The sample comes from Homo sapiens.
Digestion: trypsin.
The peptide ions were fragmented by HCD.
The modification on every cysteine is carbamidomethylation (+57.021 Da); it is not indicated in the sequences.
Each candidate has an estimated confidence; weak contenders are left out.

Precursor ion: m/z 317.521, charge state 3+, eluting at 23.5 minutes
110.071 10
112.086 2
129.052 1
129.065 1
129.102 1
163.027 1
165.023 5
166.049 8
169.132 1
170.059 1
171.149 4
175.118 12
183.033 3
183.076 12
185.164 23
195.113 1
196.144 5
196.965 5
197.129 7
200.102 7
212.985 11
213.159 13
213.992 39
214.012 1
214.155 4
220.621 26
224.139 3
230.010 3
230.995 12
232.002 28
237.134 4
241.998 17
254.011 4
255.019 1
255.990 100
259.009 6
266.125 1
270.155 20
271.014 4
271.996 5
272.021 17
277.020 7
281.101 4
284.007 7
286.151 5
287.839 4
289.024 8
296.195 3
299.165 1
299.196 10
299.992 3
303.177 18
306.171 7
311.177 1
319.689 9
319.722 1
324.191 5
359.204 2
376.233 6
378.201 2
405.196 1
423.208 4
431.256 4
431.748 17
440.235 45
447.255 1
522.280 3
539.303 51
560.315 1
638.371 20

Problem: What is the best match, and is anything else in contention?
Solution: AQLVVHQR, probability 99%

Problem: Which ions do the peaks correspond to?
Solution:
- y1, 175.118
- y2, 303.177
- y3, 440.235
- y3++, 220.621
- y4, 539.303
- y4++, 270.155
- y5, 638.371
- y5++, 319.689
- y6++, 376.233
- b2, 200.102
- y2-NH3, 286.151
- y3-NH3, 423.208
- y4-NH3, 522.280
- y5-NH3++, 311.177
- y7-NH3++, 431.748
- b2-NH3, 183.076
- immonium H, 110.071
- immonium R-NH3, 112.086

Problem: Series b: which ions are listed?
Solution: b2.

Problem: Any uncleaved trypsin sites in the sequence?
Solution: No missed cleavages.